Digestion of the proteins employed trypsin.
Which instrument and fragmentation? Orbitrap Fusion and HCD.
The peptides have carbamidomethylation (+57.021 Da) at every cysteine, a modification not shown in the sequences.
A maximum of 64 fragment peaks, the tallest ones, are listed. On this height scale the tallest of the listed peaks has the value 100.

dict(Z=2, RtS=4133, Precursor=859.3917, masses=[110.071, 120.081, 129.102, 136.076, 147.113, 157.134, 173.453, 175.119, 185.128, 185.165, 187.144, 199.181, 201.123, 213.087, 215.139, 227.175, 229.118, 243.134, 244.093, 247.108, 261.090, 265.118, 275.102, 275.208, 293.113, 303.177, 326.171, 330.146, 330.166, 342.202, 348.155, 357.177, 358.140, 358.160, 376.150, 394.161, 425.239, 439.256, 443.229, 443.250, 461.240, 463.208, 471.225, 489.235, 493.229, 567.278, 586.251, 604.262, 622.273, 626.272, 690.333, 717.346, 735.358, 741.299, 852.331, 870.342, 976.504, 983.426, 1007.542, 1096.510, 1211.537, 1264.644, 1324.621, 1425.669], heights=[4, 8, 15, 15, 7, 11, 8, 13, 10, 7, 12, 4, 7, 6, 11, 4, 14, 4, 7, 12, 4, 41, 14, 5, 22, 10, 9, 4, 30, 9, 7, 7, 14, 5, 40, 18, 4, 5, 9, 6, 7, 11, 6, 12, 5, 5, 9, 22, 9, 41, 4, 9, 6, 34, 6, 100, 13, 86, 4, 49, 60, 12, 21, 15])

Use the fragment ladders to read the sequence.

In neutral form, the 2+ precursor at m/z 859.3917 has a mass of 1716.769 Da.

The y ladder begins at 19.018 (water plus a proton) and is read from the C-terminus:
y1 175.119: +156.101 = R
y(n) 303.177: +128.058 = a mass that would fit Q, or A + G
y(n) 463.208: +160.031 = C(+57.02)
y(n) 626.272: +163.064 = Y
y(n) 741.299: +115.027 = D
y(n) 870.342: +129.043 = E
y(n) 983.426: +113.084 = L/I
y(n) 1096.510: +113.084 = L/I
y(n) 1211.537: +115.027 = D
y(n) 1324.621: +113.084 = L/I
y(n) 1425.669: +101.048 = T
Taking the last y ion from MH+ leaves 292.11 = a mass that would fit E + Y

We read the b series from the N-terminus, starting from a proton (1.007):
b2 293.113: +292.106 = a mass that would fit E + Y
b3 394.161: +101.048 = T
b5 622.273: +228.112 = a mass that would fit D + L/I, or E + V, or M + P
b6 735.358: +113.085 = L/I

So far the sequence reads [292.106]TLDLLEDYC[128.058]R, with masses in place of the unread parts. Leu and Ile weigh the same, so both are written L.

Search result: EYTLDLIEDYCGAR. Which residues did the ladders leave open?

EY weighs 292.106, for the gap of 292.106.
GA weighs 128.059, for the gap of 128.058.
Its calculated mass is 1716.767 Da, and the precursor gives 1716.769.

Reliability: confident
Assigned peaks: imm. Y at 136.076, y1 at 175.119, int(TL-28) at 187.144, int(LI-28) at 199.181, int(LD-28) at 201.123, int(TL) at 215.139, int(LI) at 227.175, int(LD) at 229.118, int(IE) at 243.134, a2 at 265.118, b2-18 at 275.102, b2 at 293.113, y3 at 303.177, int(TLD) at 330.166, int(LDL) at 342.202, int(IED) at 358.160, b3-18 at 376.150, b3 at 394.161, int(TLDL) at 443.250, y4 at 463.208, b4-18 at 489.235, int(YTLD) at 493.229, b5-18 at 604.262, b5 at 622.273, y5 at 626.272, b6-18 at 717.346, b6 at 735.358, y6 at 741.299, y7-18 at 852.331, y7 at 870.342, y8 at 983.426, y9 at 1096.510, y10 at 1211.537, y11 at 1324.621, y12 at 1425.669